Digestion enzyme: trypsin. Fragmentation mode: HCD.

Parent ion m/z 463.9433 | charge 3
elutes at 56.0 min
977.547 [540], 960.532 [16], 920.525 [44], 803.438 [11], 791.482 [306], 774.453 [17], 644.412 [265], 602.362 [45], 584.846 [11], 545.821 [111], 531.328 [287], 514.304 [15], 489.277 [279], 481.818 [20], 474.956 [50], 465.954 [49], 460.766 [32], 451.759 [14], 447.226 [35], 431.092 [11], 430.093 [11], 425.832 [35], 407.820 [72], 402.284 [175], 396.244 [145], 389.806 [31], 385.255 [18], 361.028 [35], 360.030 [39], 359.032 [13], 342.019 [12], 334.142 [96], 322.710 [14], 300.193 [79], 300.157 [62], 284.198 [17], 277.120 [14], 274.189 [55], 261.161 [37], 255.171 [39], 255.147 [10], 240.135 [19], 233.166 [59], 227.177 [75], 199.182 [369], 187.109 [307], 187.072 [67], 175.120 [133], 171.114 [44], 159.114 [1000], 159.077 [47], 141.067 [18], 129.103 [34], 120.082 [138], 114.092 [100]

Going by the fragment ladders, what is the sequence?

From precursor m/z 463.9433 and charge 3+, the neutral mass comes to 1388.808 Da.

Reading from the C-terminal end, the y series starts at water plus a proton (19.018):
y1 175.120: +156.102 = R
y2 274.189: +99.069 = V
y3 402.284: +128.095 = K
y4 531.328: +129.044 = E
y5 644.412: +113.084 = L/I
y6 791.482: +147.070 = F
y7 920.525: +129.043 = E
y8 977.547: +57.022 = G
How far from the last y ion to MH+? 412.27 = an unassigned stretch

b ladder (N-terminus first), start = proton (1.007):
b2 187.109: +186.102 = a gap, perhaps S + V
b3 300.193: +113.084 = L/I

From b 300.193, y 977.547 and the neutral mass: 113.08 = L/I

The steps fix <gap 186.102>LLGEFLEKVR, where a mass stands for residues that they leave open. I and L are not distinguished.

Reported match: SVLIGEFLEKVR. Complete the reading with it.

- SV: calculated 186.100, observed 186.102
Whole peptide: calculated 1388.803 Da, measured 1388.808.

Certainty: confident
Fragment assignments: a2 = 159.114; y8 = 977.547; LI-CO internal = 199.182; b2 = 187.109; y6 = 791.482; y4 = 531.328; y8++ = 489.277; y5 = 644.412; y3 = 402.284; y6++ = 396.244; Imm-F = 120.082; y1 = 175.120; y9++ = 545.821; GEF internal = 334.142; b3 = 300.193; LI internal = 227.177; GE internal = 187.072; IGE internal = 300.157; FL-CO internal = 233.166; y2 = 274.189; GE-CO internal = 159.077; y10++ = 602.362; y7 = 920.525; IG internal = 171.114; FL internal = 261.161; IGEF internal = 447.226; y7++ = 460.766; y3-NH3 = 385.255; LIG internal = 284.198; y6-NH3 = 774.453; y4-NH3 = 514.304; y7-H2O++ = 451.759; y5++ = 322.710; EF internal = 277.120